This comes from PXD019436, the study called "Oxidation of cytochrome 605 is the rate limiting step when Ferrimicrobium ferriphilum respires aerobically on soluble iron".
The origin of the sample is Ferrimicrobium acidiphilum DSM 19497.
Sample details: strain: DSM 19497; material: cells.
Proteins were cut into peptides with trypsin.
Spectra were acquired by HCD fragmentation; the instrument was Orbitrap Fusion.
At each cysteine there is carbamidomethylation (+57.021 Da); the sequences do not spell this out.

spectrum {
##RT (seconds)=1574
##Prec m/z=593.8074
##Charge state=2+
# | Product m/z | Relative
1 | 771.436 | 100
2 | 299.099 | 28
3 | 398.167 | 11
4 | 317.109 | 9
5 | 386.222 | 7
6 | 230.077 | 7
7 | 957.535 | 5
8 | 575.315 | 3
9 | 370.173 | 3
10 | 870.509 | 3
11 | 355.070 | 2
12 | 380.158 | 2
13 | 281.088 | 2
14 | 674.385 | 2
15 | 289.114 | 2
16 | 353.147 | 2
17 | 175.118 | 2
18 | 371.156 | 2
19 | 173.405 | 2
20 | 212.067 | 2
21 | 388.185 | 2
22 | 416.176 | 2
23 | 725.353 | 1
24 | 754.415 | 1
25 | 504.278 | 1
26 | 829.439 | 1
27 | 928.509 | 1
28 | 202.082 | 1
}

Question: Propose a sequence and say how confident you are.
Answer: {"DNSVPVATIDR": "very high"}

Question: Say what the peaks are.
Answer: 175.118 y1 +R, 504.278 y4 +TID, 575.315 y5 +A, 674.385 y6 +V, 771.436 y7 +P, 386.222 y7++, 870.509 y8 +V, 957.535 y9 +S, 230.077 b2 +DN, 317.109 b3 +S, 416.176 b4 +V, 754.415 y7-NH3, 212.067 b2-H2O, 299.099 b3-H2O, 398.167 b4-H2O, 202.082 a2, 289.114 a3, 388.185 a4

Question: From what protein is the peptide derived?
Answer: Probable transcriptional regulatory protein FEAC_02710 (FEAC_02710, A0A0D8FY58), residues 58 to 68.

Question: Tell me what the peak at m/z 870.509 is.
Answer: The peak at m/z 870.509 is y8: the last 8 residues (VPVATIDR), charge 1+.

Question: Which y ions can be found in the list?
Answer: y1, y4, y5, y6, y7, y8 and y9.